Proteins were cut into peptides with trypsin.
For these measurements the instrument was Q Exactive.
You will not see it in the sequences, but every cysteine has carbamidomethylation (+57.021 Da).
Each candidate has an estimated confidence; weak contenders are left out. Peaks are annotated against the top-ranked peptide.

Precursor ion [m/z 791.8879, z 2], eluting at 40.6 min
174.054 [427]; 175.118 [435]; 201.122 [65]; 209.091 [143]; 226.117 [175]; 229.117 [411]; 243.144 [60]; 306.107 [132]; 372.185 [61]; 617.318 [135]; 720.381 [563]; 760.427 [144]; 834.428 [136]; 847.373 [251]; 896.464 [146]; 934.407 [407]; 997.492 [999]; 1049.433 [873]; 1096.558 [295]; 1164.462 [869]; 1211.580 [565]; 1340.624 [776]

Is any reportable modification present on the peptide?
No modifications to list.

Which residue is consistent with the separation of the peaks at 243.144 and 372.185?
The distance between the peaks is 129.041, which fits the residue mass of glutamate (E), 129.043.

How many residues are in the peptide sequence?
Number of residues: 12.

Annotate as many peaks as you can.
y1 175.118, y5 720.381, y6 834.428, y7 997.492, y8 1096.558, y9 1211.580, y10 1340.624, b2 243.144, b3 372.185, b2-NH3 226.117

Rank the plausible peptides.
#1 NKEDVYNPWYVR [99%]

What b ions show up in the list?
b2 and b3.

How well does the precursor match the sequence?
The deviation from the calculated m/z of 791.8861 is +2.3 ppm.

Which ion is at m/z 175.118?
The peak at m/z 175.118 is assigned to y1, which represents the last residue (R), charge 1+.

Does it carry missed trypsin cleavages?
1, C-terminal to K2.